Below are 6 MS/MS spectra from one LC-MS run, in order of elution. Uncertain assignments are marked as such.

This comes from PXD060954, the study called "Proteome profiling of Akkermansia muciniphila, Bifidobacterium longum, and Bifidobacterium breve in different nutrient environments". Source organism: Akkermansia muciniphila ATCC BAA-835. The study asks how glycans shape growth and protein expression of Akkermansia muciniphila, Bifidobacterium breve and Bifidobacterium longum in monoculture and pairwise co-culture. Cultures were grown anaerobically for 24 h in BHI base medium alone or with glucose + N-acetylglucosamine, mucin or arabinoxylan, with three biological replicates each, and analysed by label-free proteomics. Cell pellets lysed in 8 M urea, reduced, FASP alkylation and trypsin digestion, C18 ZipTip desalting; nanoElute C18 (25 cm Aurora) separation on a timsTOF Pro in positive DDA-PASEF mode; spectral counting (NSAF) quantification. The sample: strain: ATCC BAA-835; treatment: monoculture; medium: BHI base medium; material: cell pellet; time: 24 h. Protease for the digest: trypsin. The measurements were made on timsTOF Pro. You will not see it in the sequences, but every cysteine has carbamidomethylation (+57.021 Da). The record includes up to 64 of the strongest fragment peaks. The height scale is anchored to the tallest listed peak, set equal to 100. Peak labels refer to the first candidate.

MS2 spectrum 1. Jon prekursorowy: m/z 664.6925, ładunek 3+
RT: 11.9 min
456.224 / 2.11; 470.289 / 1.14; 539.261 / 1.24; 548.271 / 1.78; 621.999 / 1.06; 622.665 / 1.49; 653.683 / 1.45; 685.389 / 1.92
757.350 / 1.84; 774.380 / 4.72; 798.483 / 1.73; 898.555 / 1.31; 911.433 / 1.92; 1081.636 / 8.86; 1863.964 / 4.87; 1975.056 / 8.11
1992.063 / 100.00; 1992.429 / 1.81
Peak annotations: 456.224 [b8++] | 539.261 [b10-H2O++] | 548.271 [b10++] | 621.999 [y17+++] | 685.389 [y6] | 757.350 [b7-NH3] | 774.380 [b7] | 798.483 [y7] | 911.433 [b8] | 1081.636 [y10] | 1863.964 [y17] | 1992.063 [p]
Ranked matches:
1. KGTDIMQHPSVIVRPGEK 90%
Chemical formula: C86H146N26O26S
Monoisotopic mass: 1991.0622 Da
Matched intensity: 90%
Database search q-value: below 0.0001
Measured neutral mass: 1991.056 Da

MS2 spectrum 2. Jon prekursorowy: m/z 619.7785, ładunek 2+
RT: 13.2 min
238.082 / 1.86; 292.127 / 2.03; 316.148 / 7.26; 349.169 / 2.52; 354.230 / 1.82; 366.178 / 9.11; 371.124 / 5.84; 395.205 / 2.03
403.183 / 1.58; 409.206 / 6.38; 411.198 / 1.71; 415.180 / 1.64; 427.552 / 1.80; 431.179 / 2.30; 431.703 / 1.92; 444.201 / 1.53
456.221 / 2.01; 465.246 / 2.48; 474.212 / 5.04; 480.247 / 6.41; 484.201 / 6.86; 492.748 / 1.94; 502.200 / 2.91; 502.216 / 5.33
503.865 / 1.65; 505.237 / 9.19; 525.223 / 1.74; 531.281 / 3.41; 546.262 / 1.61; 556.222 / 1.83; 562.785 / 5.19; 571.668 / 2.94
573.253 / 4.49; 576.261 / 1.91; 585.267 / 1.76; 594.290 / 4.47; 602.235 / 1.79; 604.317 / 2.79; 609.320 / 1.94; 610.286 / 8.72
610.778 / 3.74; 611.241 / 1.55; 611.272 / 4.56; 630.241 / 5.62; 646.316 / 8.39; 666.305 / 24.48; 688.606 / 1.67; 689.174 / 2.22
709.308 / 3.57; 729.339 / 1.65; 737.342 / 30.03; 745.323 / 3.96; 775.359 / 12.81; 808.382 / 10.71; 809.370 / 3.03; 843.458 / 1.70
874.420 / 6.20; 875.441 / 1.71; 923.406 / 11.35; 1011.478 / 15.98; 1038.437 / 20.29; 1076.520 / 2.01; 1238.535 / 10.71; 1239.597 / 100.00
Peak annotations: 316.148 [b3] | 403.183 [a4] | 409.206 [y3] | 415.180 [internal-LDDA] | 431.179 [b4] | 480.247 [y4] | 484.201 [b5-H2O] | 502.216 [b5] | 573.253 [b6] | 576.261 [y11++] | 610.778 [p-H2O++] | 611.272 [p-NH3++] | 666.305 [y6] | 737.342 [y7] | 808.382 [y8] | 923.406 [y9] | 1038.437 [y10]
Ranked matches:
1. SLDDAAGEAFDK 99%
Chemical formula: C52H79N13O22
Monoisotopic mass: 1237.5463 Da
Matched intensity: 35%
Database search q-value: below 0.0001
Measured neutral mass: 1237.542 Da

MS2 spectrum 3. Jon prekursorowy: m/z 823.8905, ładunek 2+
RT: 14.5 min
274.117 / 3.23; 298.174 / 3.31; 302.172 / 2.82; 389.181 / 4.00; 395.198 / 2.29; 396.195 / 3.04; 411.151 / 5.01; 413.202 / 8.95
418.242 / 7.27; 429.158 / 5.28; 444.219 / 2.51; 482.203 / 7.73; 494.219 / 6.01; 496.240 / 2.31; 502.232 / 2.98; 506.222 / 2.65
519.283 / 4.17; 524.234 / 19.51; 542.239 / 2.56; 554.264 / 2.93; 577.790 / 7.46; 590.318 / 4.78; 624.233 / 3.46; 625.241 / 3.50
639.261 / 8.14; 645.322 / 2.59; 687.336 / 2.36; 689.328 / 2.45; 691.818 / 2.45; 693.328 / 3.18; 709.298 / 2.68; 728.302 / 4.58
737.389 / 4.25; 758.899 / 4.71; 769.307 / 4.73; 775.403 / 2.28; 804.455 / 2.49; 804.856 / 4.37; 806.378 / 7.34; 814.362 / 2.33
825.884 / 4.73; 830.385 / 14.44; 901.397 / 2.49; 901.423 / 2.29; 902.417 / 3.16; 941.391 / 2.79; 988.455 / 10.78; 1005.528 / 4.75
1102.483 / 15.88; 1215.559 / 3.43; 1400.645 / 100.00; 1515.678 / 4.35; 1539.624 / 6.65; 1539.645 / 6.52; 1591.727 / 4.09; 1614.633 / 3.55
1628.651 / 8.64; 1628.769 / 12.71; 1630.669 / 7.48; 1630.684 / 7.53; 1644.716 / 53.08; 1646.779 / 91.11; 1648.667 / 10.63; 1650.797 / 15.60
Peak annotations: 418.242 [y4] | 519.283 [y5] | 590.318 [y6] | 624.233 [b5-H2O] | 804.455 [y8] | 1005.528 [y11] | 1646.779 [p]
Ranked matches:
1. EPDWNGSGTLATGSVR 90%
Chemical formula: C69H107N21O26
Monoisotopic mass: 1645.7696 Da
Matched intensity: 21%
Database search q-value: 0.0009
Measured neutral mass: 1645.766 Da

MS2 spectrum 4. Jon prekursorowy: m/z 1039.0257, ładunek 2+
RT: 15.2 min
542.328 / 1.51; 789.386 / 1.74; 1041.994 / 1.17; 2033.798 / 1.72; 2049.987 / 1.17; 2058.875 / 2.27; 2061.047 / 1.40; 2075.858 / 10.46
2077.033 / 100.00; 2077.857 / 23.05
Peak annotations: 542.328 [y5] | 789.386 [b7] | 2077.033 [p]
Ranked matches:
1. KNNTMTVQFVDEQGQPIK 60%
2. something unlisted 40%
Measured neutral mass: 2076.037 Da

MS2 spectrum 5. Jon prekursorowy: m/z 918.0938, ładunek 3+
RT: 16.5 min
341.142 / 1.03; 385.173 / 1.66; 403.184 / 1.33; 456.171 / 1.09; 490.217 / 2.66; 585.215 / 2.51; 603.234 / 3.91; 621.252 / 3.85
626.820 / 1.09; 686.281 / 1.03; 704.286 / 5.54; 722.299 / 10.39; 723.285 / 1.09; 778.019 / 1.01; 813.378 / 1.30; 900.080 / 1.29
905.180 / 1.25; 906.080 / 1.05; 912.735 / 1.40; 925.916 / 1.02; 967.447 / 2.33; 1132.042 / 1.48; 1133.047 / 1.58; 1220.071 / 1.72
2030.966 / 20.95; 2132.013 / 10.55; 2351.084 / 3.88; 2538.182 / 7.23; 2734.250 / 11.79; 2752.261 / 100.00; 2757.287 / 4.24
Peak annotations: 385.173 [b4-H2O] | 403.184 [b4] | 490.217 [b5] | 603.234 [b6-H2O] | 621.252 [b6] | 626.820 [y10++] | 704.286 [b7-H2O] | 722.299 [b7] | 967.447 [y16++] | 1132.042 [y19++] | 2030.966 [y17] | 2132.013 [y18] | 2538.182 [y22] | 2752.261 [p]
Ranked matches:
1. VDTSSMTPPANFHDDYANRPEFLK 90%
Chemical formula: C121H178N32O40S
Monoisotopic mass: 2751.2599 Da
Matched intensity: 82%
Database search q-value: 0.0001
Measured neutral mass: 2751.260 Da

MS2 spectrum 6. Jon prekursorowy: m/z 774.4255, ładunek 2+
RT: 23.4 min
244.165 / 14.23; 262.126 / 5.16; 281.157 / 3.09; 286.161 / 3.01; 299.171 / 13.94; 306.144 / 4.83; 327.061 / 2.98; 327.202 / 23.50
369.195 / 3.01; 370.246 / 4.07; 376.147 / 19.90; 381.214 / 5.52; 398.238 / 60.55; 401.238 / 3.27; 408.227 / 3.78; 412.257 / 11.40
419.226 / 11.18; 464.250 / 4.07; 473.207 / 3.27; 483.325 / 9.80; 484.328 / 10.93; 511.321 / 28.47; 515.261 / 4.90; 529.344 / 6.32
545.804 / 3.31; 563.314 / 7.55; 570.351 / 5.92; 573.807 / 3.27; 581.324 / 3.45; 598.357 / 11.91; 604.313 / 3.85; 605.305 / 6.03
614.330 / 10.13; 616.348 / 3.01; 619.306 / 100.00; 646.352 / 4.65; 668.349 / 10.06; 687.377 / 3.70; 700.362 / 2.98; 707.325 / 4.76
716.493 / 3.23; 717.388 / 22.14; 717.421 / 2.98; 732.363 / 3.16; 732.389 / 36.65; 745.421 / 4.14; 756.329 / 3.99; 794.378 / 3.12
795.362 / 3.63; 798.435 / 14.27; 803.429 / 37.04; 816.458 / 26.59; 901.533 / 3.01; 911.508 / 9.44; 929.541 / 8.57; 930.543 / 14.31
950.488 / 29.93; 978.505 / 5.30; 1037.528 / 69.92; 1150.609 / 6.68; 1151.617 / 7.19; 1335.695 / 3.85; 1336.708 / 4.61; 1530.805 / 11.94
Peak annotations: 244.165 [y2] | 299.171 [internal-NAL] | 306.144 [internal-SFA] | 327.202 [b3] | 370.246 [a4] | 376.147 [internal-PYD] | 381.214 [b4-NH3] | 398.238 [b4] | 419.226 [internal-ALSF] | 483.325 [a5] | 511.321 [b5] | 581.324 [b6-NH3] | 598.357 [b6] | 619.306 [y5] | 668.349 [y12++] | 732.389 [y6] | 745.421 [b7] | 803.429 [y7] | 816.458 [b8] | 929.541 [b9] | 950.488 [y8] | 1037.528 [y9] | 1150.609 [y10] | 1151.617 [y10 isotope] | 1335.695 [y12] | 1336.708 [y12 isotope]
Ranked matches:
1. LVNALSFALPYDPK 99%
Chemical formula: C74H114N16O20
Monoisotopic mass: 1546.8395 Da
Matched intensity: 71%
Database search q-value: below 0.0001
Measured neutral mass: 1546.836 Da